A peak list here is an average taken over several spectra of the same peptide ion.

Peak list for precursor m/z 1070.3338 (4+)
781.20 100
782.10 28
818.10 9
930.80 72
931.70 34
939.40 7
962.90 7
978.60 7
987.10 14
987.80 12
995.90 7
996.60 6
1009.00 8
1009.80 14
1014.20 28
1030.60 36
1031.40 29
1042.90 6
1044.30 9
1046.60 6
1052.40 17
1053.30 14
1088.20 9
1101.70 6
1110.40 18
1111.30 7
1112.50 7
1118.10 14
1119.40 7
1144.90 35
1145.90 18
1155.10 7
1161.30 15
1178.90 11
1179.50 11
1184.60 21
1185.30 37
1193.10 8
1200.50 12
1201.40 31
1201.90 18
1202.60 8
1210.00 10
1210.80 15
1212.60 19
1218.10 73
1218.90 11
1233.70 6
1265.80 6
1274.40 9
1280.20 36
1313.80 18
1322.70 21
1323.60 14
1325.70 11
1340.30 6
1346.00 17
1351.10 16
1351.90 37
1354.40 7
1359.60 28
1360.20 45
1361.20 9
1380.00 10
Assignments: y14(2+) = 781.20 | b14(2+) = 818.10 | y9 = 978.60 | y19(2+) = 1030.60 | y20(2+) = 1088.20 | b19(2+) = 1110.40 | y30(3+) = 1118.10 | y21(2+) = 1144.90 | y22(2+) = 1201.40 | b21(2+) = 1210.00 | y33(3+) = 1218.10 | y23(2+) = 1265.80 | y24(2+) = 1322.70 | b24(2+) = 1359.60
Proposed peptide: LINTWVAENTNHKINELLDSLPSDTRLVLLNAVYLSAK
Assignment confidence: 0.99
Alternatives: -
Modified residues: none | Molecular formula: C192H313N51O59

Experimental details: Organism(s): Rattus norvegicus. The peptide ions were fragmented by CID. Fragment m/z values are accurate only to about 0.5.